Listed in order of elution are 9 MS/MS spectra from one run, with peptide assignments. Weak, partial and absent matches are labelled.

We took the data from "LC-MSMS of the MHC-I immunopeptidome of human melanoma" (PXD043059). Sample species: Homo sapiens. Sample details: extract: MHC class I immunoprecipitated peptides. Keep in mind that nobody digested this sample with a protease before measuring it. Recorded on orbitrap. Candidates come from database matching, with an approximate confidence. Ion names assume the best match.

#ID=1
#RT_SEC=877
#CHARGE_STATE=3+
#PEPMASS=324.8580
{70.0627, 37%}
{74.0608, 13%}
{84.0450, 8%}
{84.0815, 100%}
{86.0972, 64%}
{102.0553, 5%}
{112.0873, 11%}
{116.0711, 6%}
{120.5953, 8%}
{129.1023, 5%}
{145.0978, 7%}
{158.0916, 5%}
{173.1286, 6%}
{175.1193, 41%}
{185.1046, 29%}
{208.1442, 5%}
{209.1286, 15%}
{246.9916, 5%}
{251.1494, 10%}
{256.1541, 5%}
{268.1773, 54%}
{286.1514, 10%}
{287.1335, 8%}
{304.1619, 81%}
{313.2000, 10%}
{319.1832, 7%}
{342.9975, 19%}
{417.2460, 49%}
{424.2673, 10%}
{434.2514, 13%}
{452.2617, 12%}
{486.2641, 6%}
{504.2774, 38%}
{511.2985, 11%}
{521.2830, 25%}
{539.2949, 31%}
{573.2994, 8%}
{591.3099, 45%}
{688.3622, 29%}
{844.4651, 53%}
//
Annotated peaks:
175.12 y1
304.16 y2
417.25 y3
209.13 y3²⁺
504.28 y4
591.31 y5
688.36 y6
844.47 y7
158.09 y1-NH3
286.15 y2-H2O
287.13 y2-NH3
486.26 y4-H2O
573.30 y5-H2O
268.18 b2-NH3
452.26 b4-NH3
539.29 b5-NH3
319.18 precursor-NH3³⁺
84.05 imm E-H2O
84.08 imm K-NH3
86.10 imm L/I
102.06 imm E
112.09 imm R-NH3
Potential peptides:
1. KRPSSLER, 99%
Calculated mass: 971.5512 Da
Explained intensity: 75%

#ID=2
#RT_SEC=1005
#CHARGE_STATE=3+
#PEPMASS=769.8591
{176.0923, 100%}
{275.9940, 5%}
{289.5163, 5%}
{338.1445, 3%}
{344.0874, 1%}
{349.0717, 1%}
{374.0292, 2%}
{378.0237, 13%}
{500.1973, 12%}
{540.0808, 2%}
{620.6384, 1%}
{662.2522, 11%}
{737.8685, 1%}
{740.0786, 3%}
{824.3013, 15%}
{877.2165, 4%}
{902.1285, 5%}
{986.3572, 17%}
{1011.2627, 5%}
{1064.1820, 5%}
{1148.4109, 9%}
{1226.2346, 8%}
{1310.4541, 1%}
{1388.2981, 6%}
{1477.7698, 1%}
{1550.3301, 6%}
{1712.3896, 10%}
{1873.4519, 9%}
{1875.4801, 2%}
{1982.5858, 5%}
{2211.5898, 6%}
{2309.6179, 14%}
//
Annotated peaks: none made
Potential peptides: unidentified

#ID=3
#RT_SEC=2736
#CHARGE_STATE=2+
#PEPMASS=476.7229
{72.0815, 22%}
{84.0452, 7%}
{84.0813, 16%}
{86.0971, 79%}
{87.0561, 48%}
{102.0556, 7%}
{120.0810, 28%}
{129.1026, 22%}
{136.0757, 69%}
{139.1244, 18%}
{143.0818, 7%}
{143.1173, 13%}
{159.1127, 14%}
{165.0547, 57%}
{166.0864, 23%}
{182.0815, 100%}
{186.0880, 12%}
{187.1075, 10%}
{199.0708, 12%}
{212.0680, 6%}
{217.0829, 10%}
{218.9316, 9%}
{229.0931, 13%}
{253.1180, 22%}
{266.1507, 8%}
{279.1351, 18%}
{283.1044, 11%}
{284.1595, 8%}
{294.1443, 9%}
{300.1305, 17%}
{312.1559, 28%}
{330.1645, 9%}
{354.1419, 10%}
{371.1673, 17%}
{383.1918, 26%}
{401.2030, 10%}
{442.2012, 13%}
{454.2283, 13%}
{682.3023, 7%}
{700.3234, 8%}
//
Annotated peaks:
182.08 y1
253.12 y2
217.08 b2
330.16 b3
401.20 b4
700.32 b7
199.07 b2-H2O
312.16 b3-H2O
383.19 b4-H2O
454.23 b5-H2O
682.30 b7-H2O
102.06 a1
143.08 internal-AA
186.09 internal-AN
229.09 internal-NN
300.13 internal-ANN
371.17 internal-AANN
84.05 imm E-H2O
86.10 imm L/I
87.06 imm N
136.08 imm Y
Potential peptides:
1. ESIAANNAY, 95%
Calculated mass: 951.4298 Da
Explained intensity: 62%

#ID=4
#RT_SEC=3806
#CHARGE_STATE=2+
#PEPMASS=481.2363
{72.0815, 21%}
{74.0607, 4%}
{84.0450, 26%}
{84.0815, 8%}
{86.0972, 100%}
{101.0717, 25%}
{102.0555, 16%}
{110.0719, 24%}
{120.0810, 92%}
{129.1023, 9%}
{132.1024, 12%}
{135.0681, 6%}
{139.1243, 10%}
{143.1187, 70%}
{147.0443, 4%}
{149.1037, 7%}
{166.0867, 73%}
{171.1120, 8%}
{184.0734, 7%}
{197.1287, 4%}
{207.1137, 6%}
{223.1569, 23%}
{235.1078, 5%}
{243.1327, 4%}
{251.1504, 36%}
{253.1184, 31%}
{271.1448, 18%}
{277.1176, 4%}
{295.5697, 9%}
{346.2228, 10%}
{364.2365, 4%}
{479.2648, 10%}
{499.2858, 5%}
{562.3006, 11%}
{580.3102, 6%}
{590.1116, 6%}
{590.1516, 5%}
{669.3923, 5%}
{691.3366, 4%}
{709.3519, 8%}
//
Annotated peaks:
166.09 y1
253.12 y2
251.15 b2
364.24 b3
479.26 b4
580.31 b5
709.35 b6
235.11 y2-H2O
346.22 b3-H2O
562.30 b5-H2O
691.34 b6-H2O
223.16 a2
74.06 imm T
84.05 imm E-H2O
86.10 imm L/I
102.06 imm E
110.07 imm H
120.08 imm F
Potential peptides:
1. HILDTESF, 95%
Calculated mass: 960.4553 Da
Explained intensity: 66%

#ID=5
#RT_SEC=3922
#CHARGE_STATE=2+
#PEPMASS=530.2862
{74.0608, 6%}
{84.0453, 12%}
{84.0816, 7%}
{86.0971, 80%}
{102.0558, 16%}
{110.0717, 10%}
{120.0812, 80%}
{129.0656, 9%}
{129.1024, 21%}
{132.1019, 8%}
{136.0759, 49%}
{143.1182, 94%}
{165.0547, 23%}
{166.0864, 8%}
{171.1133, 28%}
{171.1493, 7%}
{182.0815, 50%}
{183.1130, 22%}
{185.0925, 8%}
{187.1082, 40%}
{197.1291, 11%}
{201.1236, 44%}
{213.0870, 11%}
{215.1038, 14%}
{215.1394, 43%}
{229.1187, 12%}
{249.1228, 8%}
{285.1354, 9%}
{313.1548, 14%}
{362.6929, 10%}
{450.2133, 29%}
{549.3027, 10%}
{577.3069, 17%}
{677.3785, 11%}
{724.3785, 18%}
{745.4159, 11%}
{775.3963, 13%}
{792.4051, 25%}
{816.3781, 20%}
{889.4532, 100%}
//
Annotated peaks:
166.09 y1
313.15 y2
450.21 y3
677.38 y5
792.41 y6
889.45 y7
171.11 b2
143.12 a2
577.31 internal-PDKVH
724.38 internal-PDKVHF
84.08 imm K-NH3
110.07 imm H
120.08 imm F
Potential peptides:
1. AVPDKVHFF, 95%
Calculated mass: 1058.5549 Da
Explained intensity: 44%

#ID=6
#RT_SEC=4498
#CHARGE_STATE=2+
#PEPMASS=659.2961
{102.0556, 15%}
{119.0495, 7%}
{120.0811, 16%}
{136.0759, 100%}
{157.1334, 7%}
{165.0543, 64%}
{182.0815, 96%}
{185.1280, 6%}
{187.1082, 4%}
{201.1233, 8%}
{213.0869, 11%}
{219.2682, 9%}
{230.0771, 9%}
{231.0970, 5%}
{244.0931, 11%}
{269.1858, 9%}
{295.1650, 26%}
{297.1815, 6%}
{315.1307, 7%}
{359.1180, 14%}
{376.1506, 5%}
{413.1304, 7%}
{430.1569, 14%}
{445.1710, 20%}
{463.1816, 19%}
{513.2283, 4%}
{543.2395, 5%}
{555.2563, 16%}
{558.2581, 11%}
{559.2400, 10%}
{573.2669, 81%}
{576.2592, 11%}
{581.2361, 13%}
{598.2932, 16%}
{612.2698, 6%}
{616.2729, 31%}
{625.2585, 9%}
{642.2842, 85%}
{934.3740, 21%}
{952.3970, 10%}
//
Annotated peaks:
182.08 y1
295.17 y2
231.10 b2
952.40 b8
213.09 b2-H2O
376.15 b3-H2O
463.18 b4-H2O
576.26 b5-H2O
934.37 b8-H2O
102.06 a1
315.13 internal-NEA
359.12 internal-DNE
430.16 internal-DNEA
136.08 imm Y
Potential peptides:
1. ETYSIDNEALY, 90%
Calculated mass: 1316.5772 Da
Explained intensity: 43%

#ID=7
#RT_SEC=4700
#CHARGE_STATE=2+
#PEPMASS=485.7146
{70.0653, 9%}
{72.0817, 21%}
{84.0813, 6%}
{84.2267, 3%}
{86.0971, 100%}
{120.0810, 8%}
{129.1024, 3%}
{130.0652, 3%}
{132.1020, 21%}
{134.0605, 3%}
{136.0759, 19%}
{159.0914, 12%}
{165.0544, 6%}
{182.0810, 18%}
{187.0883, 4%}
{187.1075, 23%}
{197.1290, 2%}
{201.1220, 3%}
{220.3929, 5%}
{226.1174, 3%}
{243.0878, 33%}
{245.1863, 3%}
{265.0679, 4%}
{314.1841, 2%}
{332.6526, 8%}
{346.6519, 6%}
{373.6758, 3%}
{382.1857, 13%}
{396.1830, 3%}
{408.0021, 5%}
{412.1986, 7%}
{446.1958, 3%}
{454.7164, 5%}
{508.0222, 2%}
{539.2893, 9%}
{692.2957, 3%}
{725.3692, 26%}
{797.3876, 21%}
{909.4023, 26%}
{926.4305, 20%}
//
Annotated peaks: none made
Potential peptides: no reliable match

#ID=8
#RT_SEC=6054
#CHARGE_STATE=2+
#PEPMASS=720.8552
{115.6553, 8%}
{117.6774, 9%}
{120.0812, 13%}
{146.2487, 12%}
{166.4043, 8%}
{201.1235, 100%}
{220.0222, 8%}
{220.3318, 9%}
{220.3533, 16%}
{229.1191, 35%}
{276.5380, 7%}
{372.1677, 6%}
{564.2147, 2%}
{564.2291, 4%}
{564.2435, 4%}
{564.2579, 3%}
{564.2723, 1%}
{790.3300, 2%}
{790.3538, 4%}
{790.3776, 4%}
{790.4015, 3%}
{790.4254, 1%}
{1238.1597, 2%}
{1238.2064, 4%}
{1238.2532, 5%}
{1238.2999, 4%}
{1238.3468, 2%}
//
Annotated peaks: none made
Potential peptides: no reliable match

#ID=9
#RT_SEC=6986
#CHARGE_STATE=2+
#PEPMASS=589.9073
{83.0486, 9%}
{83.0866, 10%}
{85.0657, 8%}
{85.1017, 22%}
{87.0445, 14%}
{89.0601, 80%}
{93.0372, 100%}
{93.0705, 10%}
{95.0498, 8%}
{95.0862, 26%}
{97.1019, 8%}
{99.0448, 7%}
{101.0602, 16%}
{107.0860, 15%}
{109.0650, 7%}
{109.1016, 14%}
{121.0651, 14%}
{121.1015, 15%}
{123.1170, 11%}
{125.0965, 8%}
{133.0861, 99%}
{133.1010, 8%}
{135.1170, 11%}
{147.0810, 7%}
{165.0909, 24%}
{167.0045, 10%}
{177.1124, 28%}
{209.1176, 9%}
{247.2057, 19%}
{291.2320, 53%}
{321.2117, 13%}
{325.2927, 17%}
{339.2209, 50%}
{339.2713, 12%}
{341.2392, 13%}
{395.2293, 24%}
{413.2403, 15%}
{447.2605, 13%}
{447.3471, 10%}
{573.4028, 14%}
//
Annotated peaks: none made
Potential peptides: unidentified